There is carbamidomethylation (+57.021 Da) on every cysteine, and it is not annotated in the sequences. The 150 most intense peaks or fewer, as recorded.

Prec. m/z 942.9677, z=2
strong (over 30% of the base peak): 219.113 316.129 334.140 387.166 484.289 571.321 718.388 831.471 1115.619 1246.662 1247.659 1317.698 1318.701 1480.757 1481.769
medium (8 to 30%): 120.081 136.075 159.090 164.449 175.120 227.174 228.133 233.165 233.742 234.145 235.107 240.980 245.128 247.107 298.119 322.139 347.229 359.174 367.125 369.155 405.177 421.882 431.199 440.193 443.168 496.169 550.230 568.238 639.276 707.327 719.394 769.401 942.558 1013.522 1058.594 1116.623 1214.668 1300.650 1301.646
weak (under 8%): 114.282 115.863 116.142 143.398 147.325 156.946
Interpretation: (ac)-GFSAYAMGNIIFSHLSK
Conf.: 85%
Other candidates: something else - 15%
PTMs: acetylation on the N-terminus; Formula: C87H129N21O24S; Monoisotopic mass: 1883.9240 Da; Explained intensity: 72%
Fragment assignments:
imm. F 120.081
imm. Y 136.075
a2 219.113
int II 227.174
int NI 228.133
y2 234.145
int FS 235.107
b2 247.107
b3-H2O 316.129
int SAY 322.139
b3 334.140
y3 347.229
b4-H2O 387.166
b4 405.177
y4 484.289
b5-H2O 550.230
b5 568.238
y5 571.321
b6 639.276
y6 718.388
y6 13C 719.394
y7 831.471
y9 1058.594
y10 1115.619
y10 13C 1116.623
y11 1246.662
y11 13C 1247.659
y12 1317.698
y12 13C 1318.701
y13 1480.757
y13 13C 1481.769

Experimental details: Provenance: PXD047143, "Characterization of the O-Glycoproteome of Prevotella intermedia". Sample from Prevotella intermedia ATCC 25611 = DSM 20706. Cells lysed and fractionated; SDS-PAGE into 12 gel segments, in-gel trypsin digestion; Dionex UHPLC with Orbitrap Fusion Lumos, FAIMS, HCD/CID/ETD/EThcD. Conditions of this sample: strain: ATCC 25611. Proteolysis: trypsin. Spectrometer: Orbitrap Fusion Lumos.